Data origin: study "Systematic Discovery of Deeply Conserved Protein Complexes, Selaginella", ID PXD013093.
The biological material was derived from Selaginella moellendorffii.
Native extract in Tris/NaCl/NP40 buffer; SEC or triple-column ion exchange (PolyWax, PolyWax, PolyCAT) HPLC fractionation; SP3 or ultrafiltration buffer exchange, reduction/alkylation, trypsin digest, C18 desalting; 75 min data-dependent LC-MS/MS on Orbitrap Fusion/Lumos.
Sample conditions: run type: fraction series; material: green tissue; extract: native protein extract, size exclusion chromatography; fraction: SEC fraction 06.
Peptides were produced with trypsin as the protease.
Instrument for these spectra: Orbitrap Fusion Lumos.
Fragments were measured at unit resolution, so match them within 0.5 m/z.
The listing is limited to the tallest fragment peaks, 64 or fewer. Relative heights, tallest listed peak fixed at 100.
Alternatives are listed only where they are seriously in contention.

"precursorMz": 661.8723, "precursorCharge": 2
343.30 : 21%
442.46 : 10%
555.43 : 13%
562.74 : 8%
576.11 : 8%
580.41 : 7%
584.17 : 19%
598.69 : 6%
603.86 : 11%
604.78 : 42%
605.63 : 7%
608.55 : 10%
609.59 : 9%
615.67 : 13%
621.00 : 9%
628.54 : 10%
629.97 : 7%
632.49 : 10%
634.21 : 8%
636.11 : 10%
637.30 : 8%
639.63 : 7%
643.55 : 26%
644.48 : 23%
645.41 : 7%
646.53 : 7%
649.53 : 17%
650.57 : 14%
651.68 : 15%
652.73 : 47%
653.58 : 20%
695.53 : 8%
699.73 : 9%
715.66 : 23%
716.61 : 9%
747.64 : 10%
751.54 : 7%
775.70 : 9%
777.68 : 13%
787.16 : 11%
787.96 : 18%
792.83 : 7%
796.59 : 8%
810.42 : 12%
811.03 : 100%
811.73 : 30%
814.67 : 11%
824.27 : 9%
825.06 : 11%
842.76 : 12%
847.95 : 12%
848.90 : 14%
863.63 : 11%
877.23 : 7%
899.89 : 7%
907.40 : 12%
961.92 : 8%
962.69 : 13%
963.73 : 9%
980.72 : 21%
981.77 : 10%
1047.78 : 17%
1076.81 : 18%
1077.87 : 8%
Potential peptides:
1. FVDFVSSVVPVK: 99%
Mods: none
Formula: C64H99N13O17
Precursor error: +1.4 ppm
Explained intensity: 27%
Bonds covered: 7 of 11
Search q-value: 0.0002
Measured neutral mass: 1321.730 Da
Identified fragments:
| m/z | ion |
|---|---|
| 343.30 | y3 |
| 442.46 | y4 |
| 580.41 | a5 |
| 608.55 | b5 |
| 628.54 | y6 |
| 652.73 | prec-H2O 2+ |
| 695.53 | b6 |
| 715.66 | y7 |
| 716.61 | y7 iso1 |
| 814.67 | y8 |
| 863.63 | b8-H2O |
| 961.92 | y9 |
| 962.69 | b9-H2O |
| 963.73 | b9-H2O iso1 |
| 980.72 | b9 |
| 981.77 | b9 iso1 |
| 1076.81 | y10 |